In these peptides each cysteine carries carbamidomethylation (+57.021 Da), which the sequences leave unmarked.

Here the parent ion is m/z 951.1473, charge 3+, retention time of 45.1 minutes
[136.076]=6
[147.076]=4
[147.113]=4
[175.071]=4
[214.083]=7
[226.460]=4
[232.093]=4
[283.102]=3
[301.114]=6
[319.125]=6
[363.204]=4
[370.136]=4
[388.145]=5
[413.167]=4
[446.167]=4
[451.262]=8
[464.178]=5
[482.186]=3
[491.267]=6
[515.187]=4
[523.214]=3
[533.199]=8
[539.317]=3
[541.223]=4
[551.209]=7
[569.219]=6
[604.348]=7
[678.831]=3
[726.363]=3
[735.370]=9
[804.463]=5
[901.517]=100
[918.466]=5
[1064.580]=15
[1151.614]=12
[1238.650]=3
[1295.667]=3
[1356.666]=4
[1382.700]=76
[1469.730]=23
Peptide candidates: unassigned
Observed mass: 2850.420 Da

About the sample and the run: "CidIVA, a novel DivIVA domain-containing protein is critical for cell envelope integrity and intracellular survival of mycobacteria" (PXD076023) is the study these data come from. Experimental condition: organism: Mycobacterium smegmatis; material: cell lysate immunoprecipitate; treatment: anti-FLAG pull-down; time: 12 h growth. The protease here was trypsin. Spectra were acquired by HCD fragmentation; the instrument was orbitrap.